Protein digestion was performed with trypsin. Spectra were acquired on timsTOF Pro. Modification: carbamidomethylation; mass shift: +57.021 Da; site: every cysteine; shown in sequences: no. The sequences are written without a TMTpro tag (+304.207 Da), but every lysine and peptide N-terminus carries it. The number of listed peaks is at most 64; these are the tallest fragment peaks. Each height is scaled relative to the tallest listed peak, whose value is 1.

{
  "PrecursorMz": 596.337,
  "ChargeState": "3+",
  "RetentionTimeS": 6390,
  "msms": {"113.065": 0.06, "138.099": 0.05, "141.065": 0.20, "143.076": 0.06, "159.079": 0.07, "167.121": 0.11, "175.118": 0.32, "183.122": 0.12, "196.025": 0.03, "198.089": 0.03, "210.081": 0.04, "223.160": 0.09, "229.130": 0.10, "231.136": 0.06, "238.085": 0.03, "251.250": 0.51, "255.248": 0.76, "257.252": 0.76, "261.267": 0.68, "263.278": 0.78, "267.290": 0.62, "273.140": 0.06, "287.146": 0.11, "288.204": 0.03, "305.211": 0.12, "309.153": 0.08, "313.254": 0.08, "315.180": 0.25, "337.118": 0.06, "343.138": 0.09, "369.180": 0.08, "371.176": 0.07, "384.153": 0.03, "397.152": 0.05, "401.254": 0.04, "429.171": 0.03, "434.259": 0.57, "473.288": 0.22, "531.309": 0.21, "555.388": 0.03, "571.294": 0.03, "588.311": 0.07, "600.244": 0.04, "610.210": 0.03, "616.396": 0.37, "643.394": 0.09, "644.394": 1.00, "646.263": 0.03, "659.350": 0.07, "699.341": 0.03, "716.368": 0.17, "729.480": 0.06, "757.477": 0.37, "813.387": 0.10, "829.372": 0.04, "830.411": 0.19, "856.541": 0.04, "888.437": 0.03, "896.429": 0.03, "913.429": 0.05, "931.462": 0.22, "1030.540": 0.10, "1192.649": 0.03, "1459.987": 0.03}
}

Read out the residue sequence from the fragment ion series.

The precursor at m/z 596.337, charge 3+, has a neutral mass of 1785.989 Da.

The y series is read from the C-terminus and starts from water plus a proton (19.018):
y1 175.118: +156.100 = R
y2 288.204: +113.086 = L/I
y4 473.288: +185.084 = a gap that may be A + N, or G + Q (this step gives no order)
y5 588.311: +115.023 = D
y6 659.350: +71.039 = A
y7 716.368: +57.018 = G
y8 830.411: +114.043 = N
y9 931.462: +101.051 = T
y10 1030.540: +99.078 = V
Delta (MH+ - last y): 756.46 = unidentified residues

The b-ion series, read from the N-terminus, with a start of 1.007 (one proton):
b1 434.259: +433.252 = E with the terminal +304.21
b2 531.309: +97.050 = P
b3 644.394: +113.085 = L/I
b4 757.477: +113.083 = L/I
b5 856.541: +99.064 = V

The steps fix EPLLVTNGAD{185.084}LR, where a mass stands for residues that they leave open. L is written for L/I.

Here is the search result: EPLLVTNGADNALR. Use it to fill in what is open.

185.084: NA, 185.080 by calculation
The peptide's calculated mass is 1785.991 Da.

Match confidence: 99%
Explained peaks:
644.394	b3
434.259	b1
757.477	b4
616.396	a3
175.118	y1
931.462	y9
473.288	y4
531.309	b2
830.411	y8
716.368	y7
1030.540	y10
813.387	y8-17
588.311	y5
659.350	y6
729.480	a4
856.541	b5
288.204	y2
699.341	y7-17